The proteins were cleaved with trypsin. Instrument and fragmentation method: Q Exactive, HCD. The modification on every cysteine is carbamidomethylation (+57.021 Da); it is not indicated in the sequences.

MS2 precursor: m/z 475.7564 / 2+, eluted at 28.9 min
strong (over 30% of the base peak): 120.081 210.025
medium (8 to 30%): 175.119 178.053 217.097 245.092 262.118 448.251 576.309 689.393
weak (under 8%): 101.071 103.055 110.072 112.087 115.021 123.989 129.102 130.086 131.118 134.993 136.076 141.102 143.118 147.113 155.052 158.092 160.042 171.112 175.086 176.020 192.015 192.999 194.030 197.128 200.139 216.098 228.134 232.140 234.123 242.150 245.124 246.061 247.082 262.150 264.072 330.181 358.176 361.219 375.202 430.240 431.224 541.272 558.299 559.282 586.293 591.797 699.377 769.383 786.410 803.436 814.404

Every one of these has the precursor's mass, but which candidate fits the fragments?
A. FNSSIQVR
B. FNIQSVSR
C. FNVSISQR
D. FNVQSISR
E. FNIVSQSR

B: FNIQSVSR. Matching the b and y ions to the spectrum gives 4 for A, 9 for B, 4 for C, 5 for D and 7 for E.

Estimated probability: 99%
Interpreted peaks: y1 = 175.119, y2 = 262.150, y3 = 361.219, y4 = 448.251, y5 = 576.309, y6 = 689.393, y7 = 803.436, b2 = 262.118, b3 = 375.202, y1-NH3 = 158.092, y2-NH3 = 245.124, y4-H2O = 430.240, y4-NH3 = 431.224, y5-H2O = 558.299, y5-NH3 = 559.282, y7-NH3 = 786.410, b2-NH3 = 245.092, b3-NH3 = 358.176, a2 = 234.123, internal NI-CO = 200.139, internal QS = 216.098, internal NI = 228.134, internal IQ = 242.150, Imm-Q = 101.071, Imm-R-NH3 = 112.087, Imm-F = 120.081